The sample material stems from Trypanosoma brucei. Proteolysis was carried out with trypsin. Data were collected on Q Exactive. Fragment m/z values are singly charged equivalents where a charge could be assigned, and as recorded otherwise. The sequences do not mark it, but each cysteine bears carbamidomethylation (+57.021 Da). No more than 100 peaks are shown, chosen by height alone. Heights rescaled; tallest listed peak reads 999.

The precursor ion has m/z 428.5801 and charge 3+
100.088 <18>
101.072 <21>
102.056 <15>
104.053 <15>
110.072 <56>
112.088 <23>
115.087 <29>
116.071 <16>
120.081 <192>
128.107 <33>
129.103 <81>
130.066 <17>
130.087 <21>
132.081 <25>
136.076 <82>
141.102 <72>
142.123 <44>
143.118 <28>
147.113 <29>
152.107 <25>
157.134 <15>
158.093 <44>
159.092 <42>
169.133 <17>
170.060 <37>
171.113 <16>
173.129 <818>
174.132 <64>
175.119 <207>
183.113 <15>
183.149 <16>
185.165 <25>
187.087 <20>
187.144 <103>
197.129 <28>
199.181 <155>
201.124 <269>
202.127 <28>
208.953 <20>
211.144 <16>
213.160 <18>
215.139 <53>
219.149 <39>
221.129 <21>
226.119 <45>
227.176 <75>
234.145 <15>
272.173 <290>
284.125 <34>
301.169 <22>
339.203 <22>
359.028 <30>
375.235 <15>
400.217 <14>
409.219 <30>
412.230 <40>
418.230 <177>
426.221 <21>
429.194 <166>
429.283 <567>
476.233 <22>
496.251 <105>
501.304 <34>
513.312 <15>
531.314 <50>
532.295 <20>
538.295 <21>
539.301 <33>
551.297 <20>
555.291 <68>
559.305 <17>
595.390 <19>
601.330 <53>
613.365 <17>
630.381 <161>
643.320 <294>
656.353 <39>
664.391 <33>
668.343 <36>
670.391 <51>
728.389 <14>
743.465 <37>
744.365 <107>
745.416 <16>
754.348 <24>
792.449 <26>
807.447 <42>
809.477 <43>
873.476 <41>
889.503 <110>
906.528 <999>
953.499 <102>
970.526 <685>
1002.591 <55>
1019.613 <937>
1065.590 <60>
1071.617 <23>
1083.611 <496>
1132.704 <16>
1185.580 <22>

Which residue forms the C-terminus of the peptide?
It is arginine (R).

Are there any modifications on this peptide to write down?
Yes, it carries oxidation on M10.

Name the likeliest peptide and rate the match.
  SILPQLRPGM(ox)R (confidence 0.98)

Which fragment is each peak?
175.119 is y1+ | 476.233 is y4+ | 745.416 is y6+ | 873.476 is y7+ | 970.526 is y8+ | 1083.611 is y9+ | 201.124 is b2+ | 158.093 is y1-NH3+ | 412.230 is y4-CH4SO+ | 728.389 is y6-NH3+ | 809.477 is y7-CH4SO+ | 906.528 is y8-CH4SO+ | 953.499 is y8-NH3+ | 1019.613 is y9-CH4SO+ | 1132.704 is y10-CH4SO+ | 183.113 is b2-H2O+ | 173.129 is a2+ | 339.203 is int. LPQ | 101.072 is immonium Q | 104.053 is immonium M | 112.088 is immonium R-NH3 | 174.132 is a2+ isotope | 202.127 is b2+ isotope

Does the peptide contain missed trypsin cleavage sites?
None present.